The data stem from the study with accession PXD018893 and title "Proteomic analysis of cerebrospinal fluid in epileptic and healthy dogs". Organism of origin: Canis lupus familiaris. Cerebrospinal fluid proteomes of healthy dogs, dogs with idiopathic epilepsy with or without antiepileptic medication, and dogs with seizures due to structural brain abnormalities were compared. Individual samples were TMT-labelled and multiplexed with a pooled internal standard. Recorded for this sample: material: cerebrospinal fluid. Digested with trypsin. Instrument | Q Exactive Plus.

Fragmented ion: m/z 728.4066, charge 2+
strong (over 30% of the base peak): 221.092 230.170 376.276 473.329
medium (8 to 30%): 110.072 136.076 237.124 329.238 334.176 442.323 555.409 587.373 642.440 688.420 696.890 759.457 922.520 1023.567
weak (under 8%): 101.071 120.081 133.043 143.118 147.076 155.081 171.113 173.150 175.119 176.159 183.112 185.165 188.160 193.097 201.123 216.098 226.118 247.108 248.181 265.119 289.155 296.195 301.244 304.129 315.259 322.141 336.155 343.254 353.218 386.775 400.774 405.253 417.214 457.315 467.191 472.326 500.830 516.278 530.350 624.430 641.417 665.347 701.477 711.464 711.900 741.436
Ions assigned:
376.276: y1 +K[+229.1629]
473.329: y2 +P
587.373: y3 +N
688.420: y4 +T
759.457: y5 +A
922.520: y6 +Y
1023.567: y7 +T
221.092: b2 +YG
334.176: b3 +L
516.278: b5-H2O
193.097: a2
143.118: int GL-CO
171.113: int GL
183.112: int VT-H2O
201.123: int VT
216.098: int TN
237.124: int TY-CO
247.108: int TY-H2O
265.119: int TY
336.155: int TYA
136.076: Y immonium
230.170: whole tag
Candidates, best first:
- YGLVTYATNPK[+229.1629]	almost certain, 99%
Elemental formula: C65[13C]4H107N14[15N]O19 | Calculated monoisotopic mass: 1454.7972 Da | Source protein: Complement factor B (CFB, A0A8C0RS56) | Measured neutral mass: 1454.799 Da